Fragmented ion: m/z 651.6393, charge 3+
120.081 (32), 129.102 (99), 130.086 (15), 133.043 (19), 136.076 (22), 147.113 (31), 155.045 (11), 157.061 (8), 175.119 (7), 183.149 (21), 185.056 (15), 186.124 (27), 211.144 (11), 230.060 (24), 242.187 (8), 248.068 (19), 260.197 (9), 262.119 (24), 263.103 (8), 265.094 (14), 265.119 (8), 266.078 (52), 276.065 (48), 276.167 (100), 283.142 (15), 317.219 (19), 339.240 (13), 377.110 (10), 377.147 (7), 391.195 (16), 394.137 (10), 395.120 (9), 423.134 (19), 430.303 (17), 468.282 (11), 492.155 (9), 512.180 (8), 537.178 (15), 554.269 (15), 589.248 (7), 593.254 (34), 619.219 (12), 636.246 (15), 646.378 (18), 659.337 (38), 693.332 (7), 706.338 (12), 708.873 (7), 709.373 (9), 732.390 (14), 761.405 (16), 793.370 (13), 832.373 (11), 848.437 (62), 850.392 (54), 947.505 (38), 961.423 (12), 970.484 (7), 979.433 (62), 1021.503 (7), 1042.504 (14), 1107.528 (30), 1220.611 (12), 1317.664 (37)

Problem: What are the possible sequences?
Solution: C[Carbamidomethyl]DFNVPLKEGSISDDTR (prob. 99%)

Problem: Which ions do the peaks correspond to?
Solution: 175.119 (y1) | 276.167 (y2) | 391.195 (y3) | 593.254 (y5) | 706.338 (y6) | 793.370 (y7) | 850.392 (y8) | 979.433 (y9) | 1107.528 (y10) | 554.269 (y10²⁺) | 1220.611 (y11) | 1317.664 (y12) | 659.337 (y12²⁺) | 708.873 (y13²⁺) | 276.065 (b2) | 423.134 (b3) | 537.178 (b4) | 636.246 (b5) | 832.373 (y8-H2O) | 961.423 (y9-H2O) | 619.219 (b5-NH3) | 133.043 (a1) | 248.068 (a2) | 183.149 (internal PL-CO) | 211.144 (internal PL) | 242.187 (internal LK) | 262.119 (internal FN) | 263.103 (internal DF) | 339.240 (internal PLK) | 377.147 (internal DFN) | 468.282 (internal PLKE) | 120.081 (immonium F) | 709.373 (y13²⁺ iso1)

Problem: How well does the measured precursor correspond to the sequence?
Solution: A theoretical m/z of 651.6388 puts the error at +0.8 ppm.

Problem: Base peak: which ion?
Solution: The peak at m/z 276.167 belongs to y2, i.e. the last 2 residues (TR), charge 1+.

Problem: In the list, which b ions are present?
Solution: b2, b3, b4 and b5.